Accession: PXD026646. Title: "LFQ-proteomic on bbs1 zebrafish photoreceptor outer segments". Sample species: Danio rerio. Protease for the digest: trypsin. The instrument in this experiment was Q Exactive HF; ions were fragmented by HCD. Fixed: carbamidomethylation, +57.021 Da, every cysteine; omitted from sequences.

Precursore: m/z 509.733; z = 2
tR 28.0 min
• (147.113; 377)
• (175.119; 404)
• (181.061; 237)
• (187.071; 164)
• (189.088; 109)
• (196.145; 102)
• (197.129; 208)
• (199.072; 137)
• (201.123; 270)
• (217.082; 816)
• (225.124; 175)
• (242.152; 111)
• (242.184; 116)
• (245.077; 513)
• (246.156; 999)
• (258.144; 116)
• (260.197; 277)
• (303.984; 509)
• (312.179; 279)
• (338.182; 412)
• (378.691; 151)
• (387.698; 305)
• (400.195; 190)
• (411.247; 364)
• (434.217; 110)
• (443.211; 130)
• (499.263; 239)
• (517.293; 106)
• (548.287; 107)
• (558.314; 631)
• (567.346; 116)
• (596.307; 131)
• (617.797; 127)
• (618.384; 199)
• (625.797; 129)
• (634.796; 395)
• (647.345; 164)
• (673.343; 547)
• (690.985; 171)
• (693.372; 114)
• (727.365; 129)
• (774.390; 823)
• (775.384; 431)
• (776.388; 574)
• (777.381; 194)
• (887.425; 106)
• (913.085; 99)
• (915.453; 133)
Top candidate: DETDFVHR 0.99
Modifications: none
Molecular formula: C43H63N13O16
Calculated monoisotopic mass: 1017.4516 Da
Intensity explained: 37%
Residues whose order the peaks leave open: D1-E2
Annotated peaks:
mz,ion
175.119,y1
312.179,y2
411.247,y3
558.314,y4
673.343,y5
774.390,y6
387.698,y6^2
245.077,b2
378.691,y6-H2O^2
443.211,y7-H2O^2
217.082,a2